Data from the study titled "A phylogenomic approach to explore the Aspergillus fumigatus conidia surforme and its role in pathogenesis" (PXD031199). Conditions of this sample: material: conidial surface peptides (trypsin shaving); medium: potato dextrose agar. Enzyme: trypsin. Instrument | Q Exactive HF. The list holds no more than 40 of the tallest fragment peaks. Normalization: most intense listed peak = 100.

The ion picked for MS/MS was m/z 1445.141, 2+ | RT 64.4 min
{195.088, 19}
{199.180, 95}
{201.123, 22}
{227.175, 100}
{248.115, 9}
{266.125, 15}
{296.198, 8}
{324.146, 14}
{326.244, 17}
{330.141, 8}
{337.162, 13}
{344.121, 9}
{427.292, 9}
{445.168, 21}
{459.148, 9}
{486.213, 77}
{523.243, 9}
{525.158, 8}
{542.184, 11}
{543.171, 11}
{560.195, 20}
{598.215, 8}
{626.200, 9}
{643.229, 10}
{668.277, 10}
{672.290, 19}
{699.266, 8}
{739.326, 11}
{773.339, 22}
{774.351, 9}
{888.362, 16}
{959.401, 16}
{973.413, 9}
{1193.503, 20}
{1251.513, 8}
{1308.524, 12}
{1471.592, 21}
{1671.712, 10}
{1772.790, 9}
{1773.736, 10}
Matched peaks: 195.088 -> internal-HG, 199.180 -> a2, 201.123 -> internal-VT, 227.175 -> b2, 266.125 -> internal-HGA, 324.146 -> internal-WH, 326.244 -> b3, 330.141 -> internal-TGGN, 337.162 -> internal-HGAA, 344.121 -> internal-GGND, 427.292 -> b4, 486.213 -> y5, 672.290 -> y6, 773.339 -> y7, 888.362 -> y8, 959.401 -> y9, 1193.503 -> y11, 1308.524 -> y12, 1471.592 -> y13, 1671.712 -> y15
Plausible peptides: {"IIVTGGNDDTMTSIYDSFADTWHGAAM": 0.99}
Mods: none | Monoisotopic mass: 2888.2633 Da | Cleavages seen: 12 of 26 | Source protein: Galactose oxidase (ALT_3262, A0AAN4PGI6) | Cleavage: one end was not made by the enzyme